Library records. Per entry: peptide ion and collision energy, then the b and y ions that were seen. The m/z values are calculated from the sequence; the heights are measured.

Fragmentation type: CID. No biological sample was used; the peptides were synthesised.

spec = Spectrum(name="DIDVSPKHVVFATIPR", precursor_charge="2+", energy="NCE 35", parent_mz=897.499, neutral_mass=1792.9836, ions=[
    (272.17,9,"y2"),
    (344.15,15,"b3"),
    (385.26,7,"y3"),
    (443.21,6,"b4"),
    (446.73,1,"b8^2"),
    (486.30,10,"y4"),
    (496.26,2,"b9^2"),
    (520.31,19,"y9^2"),
    (530.25,6,"b5"),
    (557.34,17,"y5"),
    (584.35,9,"y10^2"),
    (619.33,2,"b11^2"),
    (627.30,2,"b6"),
    (632.88,67,"y11^2"),
    (676.40,60,"y12^2"),
    (704.41,38,"y6"),
    (705.37,16,"b13^2"),
    (725.93,100,"y13^2"),
    (755.39,3,"b7"),
    (761.92,2,"b14^2"),
    (783.44,38,"y14^2"),
    (803.48,59,"y7"),
    (810.44,4,"b15^2"),
    (839.99,79,"y15^2"),
    (892.45,2,"b8"),
    (902.55,33,"y8"),
    (991.52,16,"b9"),
    (1039.60,100,"y9"),
    (1090.59,14,"b10"),
    (1167.70,10,"y10"),
    (1237.66,7,"b11"),
    (1264.75,85,"y11"),
    (1308.69,4,"b12"),
    (1351.78,40,"y12"),
    (1409.74,3,"b13"),
    (1450.85,2,"y13"),
    (1522.83,9,"b14"),
    (1565.88,3,"y14"),
    (1619.88,2,"b15"),
    (1678.96,1,"y15")
])

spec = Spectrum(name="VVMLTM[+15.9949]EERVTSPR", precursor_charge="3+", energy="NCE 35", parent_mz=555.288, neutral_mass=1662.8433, ions=[
    (175.12,2,"y1"),
    (199.14,8,"b2"),
    (272.17,1,"y2"),
    (280.16,1,"y5^2"),
    (330.18,3,"b3"),
    (358.21,1,"y6^2"),
    (359.20,3,"y3"),
    (422.74,2,"y7^2"),
    (443.27,3,"b4"),
    (460.25,2,"y4"),
    (487.26,2,"y8^2"),
    (544.32,8,"b5"),
    (559.32,1,"y5"),
    (560.77,1,"y9^2"),
    (602.81,2,"b10^2"),
    (611.30,19,"y10^2"),
    (653.33,3,"b11^2"),
    (667.84,21,"y11^2"),
    (691.35,1,"b6"),
    (696.85,8,"b12^2"),
    (715.42,1,"y6"),
    (733.36,100,"y12^2"),
    (745.37,2,"b13^2"),
    (782.89,1,"y13^2"),
    (820.39,1,"b7"),
    (844.46,1,"y7"),
    (949.44,1,"b8"),
    (973.51,1,"y8"),
    (1105.54,1,"b9")
])

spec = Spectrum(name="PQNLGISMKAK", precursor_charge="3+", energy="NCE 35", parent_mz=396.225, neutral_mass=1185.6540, ions=[
    (147.11,3,"y1"),
    (218.15,3,"y2"),
    (226.12,9,"b2"),
    (239.15,3,"y4^2"),
    (282.66,68,"y5^2"),
    (339.20,16,"y6^2"),
    (340.16,12,"b3"),
    (346.24,16,"y3"),
    (367.72,5,"y7^2"),
    (424.26,4,"y8^2"),
    (453.25,11,"b4"),
    (477.29,24,"y4"),
    (481.28,44,"y9^2"),
    (485.26,1,"b9^2"),
    (510.27,57,"b5"),
    (520.78,11,"b10^2"),
    (545.31,17,"y10^2"),
    (564.32,100,"y5"),
    (623.35,21,"b6"),
    (677.40,8,"y6"),
    (710.38,2,"b7"),
    (734.42,4,"y7"),
    (841.42,1,"b8"),
    (847.51,1,"y8")
])

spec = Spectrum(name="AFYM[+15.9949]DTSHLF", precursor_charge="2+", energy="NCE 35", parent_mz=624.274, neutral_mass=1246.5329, ions=[
    (219.11,9,"b2"),
    (279.17,6,"y2"),
    (360.17,1,"y6^2"),
    (382.18,7,"b3"),
    (416.23,6,"y3"),
    (433.69,1,"y7^2"),
    (485.19,15,"b8^2"),
    (503.26,9,"y4"),
    (515.22,100,"y8^2"),
    (529.21,10,"b4"),
    (541.73,21,"b9^2"),
    (588.76,10,"y9^2"),
    (604.31,11,"y5"),
    (644.24,6,"b5"),
    (719.34,17,"y6"),
    (745.29,5,"b6"),
    (832.32,3,"b7"),
    (866.37,21,"y7"),
    (969.38,14,"b8"),
    (1029.43,33,"y8"),
    (1082.46,14,"b9"),
    (1176.50,1,"y9")
])

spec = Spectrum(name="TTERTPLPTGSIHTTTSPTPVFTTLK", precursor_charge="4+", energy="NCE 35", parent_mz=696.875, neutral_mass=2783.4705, ions=[
    (203.10,1,"b2"),
    (260.20,1,"y2"),
    (295.15,1,"b5^2"),
    (305.18,1,"y5^2"),
    (332.15,3,"b3"),
    (343.68,5,"b6^2"),
    (361.24,2,"y3"),
    (400.22,20,"b7^2"),
    (403.24,57,"y7^2"),
    (448.75,2,"b8^2"),
    (462.29,4,"y4"),
    (488.25,4,"b4"),
    (499.27,5,"b9^2"),
    (502.29,22,"y9^2"),
    (545.81,5,"y10^2"),
    (565.63,5,"b16^3"),
    (571.30,6,"b11^2"),
    (577.65,2,"y16^3"),
    (594.64,5,"b17^3"),
    (596.33,2,"y11^2"),
    (596.66,2,"y17^3"),
    (609.36,21,"y5"),
    (626.99,5,"b18^3"),
    (627.84,4,"b12^2"),
    (630.34,7,"y18^3"),
    (646.86,8,"y12^2"),
    (660.67,70,"b19^3"),
    (662.69,62,"y19^3"),
    (686.35,11,"b6"),
    (708.43,10,"y6"),
    (726.05,4,"b21^3"),
    (732.74,3,"y21^3"),
    (746.89,5,"b14^2"),
    (765.91,1,"y14^2"),
    (766.42,1,"y22^3"),
    (797.42,5,"b15^2"),
    (799.43,50,"b7"),
    (805.48,84,"y7"),
    (818.45,1,"y23^3"),
    (822.45,2,"y15^2"),
    (847.94,12,"b16^2"),
    (861.47,18,"y24^3"),
    (865.97,3,"y16^2"),
    (880.13,1,"b25^3"),
    (891.46,86,"b17^2"),
    (894.48,6,"y17^2"),
    (896.48,2,"b8"),
    (906.53,6,"y8"),
    (945.00,4,"y18^2"),
    (990.51,100,"b19^2"),
    (993.53,35,"y19^2"),
    (997.53,1,"b9"),
    (1003.58,13,"y9"),
    (1039.03,1,"b20^2"),
    (1050.07,1,"y20^2"),
    (1054.55,1,"b10"),
    (1088.57,2,"b21^2"),
    (1090.61,2,"y10"),
    (1098.60,1,"y21^2"),
    (1141.58,1,"b11"),
    (1191.66,1,"y11"),
    (1254.67,2,"b12"),
    (1391.73,1,"b13")
])